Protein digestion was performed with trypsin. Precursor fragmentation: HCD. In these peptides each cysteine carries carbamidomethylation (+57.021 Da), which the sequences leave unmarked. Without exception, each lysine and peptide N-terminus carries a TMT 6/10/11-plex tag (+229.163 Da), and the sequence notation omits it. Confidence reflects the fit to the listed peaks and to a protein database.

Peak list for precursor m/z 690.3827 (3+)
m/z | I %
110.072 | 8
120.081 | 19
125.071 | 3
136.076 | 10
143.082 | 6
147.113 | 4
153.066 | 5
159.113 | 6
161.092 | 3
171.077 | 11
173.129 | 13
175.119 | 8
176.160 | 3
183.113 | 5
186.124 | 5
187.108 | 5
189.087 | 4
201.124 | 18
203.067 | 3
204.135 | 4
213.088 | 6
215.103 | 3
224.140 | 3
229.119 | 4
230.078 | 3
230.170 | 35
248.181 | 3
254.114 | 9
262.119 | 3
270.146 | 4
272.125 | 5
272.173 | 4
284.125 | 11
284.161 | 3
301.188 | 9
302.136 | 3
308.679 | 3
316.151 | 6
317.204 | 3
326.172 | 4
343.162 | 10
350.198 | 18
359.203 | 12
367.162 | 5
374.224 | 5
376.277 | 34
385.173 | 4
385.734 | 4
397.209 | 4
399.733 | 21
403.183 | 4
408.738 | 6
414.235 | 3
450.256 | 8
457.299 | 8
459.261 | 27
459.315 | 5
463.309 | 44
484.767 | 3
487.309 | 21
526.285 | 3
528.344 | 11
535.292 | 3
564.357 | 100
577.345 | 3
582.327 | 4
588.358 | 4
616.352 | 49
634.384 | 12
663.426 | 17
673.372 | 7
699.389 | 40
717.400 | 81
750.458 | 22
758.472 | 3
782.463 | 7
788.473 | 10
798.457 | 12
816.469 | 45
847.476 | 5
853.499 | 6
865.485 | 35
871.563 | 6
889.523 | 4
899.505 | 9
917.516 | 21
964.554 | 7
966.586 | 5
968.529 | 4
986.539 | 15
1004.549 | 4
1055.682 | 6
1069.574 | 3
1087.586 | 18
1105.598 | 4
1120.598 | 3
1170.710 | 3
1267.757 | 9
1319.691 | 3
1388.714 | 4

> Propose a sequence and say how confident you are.
SGIETVTSTVDSVTSK
Assignment confidence: 0.99

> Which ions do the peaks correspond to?
376.277 -> y1 | 463.309 -> y2 | 564.357 -> y3 | 663.426 -> y4 | 750.458 -> y5 | 865.485 -> y6 | 964.554 -> y7 | 317.204 -> b1 | 374.224 -> b2 | 487.309 -> b3 | 616.352 -> b4 | 717.400 -> b5 | 816.469 -> b6 | 917.516 -> b7 | 1004.549 -> b8 | 1105.598 -> b9 | 1319.691 -> b11 | 847.476 -> y6-H2O | 699.389 -> b5-H2O | 798.457 -> b6-H2O | 899.505 -> b7-H2O | 986.539 -> b8-H2O | 1087.586 -> b9-H2O | 1388.714 -> b12-H2O | 459.315 -> a3 | 588.358 -> a4 | 788.473 -> a6 | 889.523 -> a7 | 159.113 -> internal SV-CO | 161.092 -> internal TS-CO | 171.077 -> internal TS-H2O | 173.129 -> internal TV-CO | 183.113 -> internal TV-H2O | 187.108 -> internal SV | 189.087 -> internal TS | 201.124 -> internal TV | 203.067 -> internal DS | 215.103 -> internal VD | 284.125 -> internal VDS-H2O | 302.136 -> internal VDS | 316.151 -> internal TVD | 403.183 -> internal STVD | 230.170 -> cleaved tag

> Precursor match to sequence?
That is an error of -2.1 ppm, since the calculated m/z is 690.3841.

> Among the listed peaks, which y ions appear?
y1, y2, y3, y4, y5, y6 and y7.